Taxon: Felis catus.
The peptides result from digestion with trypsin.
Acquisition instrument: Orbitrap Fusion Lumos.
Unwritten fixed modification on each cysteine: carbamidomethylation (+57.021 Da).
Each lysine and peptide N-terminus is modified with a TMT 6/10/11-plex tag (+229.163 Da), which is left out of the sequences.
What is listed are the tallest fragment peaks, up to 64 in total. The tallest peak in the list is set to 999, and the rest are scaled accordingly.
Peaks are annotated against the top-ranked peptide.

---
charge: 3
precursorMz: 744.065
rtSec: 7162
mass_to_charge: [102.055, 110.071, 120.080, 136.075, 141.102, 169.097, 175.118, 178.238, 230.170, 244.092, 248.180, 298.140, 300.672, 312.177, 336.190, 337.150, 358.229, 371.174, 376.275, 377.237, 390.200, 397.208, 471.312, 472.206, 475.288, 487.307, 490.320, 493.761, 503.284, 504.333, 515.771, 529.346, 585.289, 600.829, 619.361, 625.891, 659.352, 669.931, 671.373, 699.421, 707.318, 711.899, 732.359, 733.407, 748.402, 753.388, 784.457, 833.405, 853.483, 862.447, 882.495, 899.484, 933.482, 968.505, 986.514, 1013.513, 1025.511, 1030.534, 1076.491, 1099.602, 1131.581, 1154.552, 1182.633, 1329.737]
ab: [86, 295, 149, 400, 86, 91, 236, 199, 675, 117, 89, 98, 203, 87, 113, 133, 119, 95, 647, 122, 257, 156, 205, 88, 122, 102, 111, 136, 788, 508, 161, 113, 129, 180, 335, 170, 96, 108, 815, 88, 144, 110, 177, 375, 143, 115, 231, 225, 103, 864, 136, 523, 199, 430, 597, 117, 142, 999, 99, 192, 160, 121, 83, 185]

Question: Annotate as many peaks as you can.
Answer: 376.275 y(1), 504.333 y(2), 619.361 y(3), 748.402 y(4), 862.447 y(5), 933.482 y(6), 1030.534 y(7), 515.771 y(7)++, 1131.581 y(8), 390.200 b(1), 503.284 b(2), 671.373 b(4), 784.457 b(5), 899.484 b(6), 986.514 b(7), 1099.602 b(8), 487.307 y(2)-NH3, 1013.513 y(7)-NH3, 968.505 b(7)-H2O, 1182.633 b(9)-H2O, 475.288 a(2), 141.102 internal PA-CO, 169.097 internal PA, 244.092 internal NE, 397.208 internal PALD, 102.055 E immonium, 230.170 intact tag

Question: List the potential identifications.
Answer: CIPALDSITPANEDQK, almost certain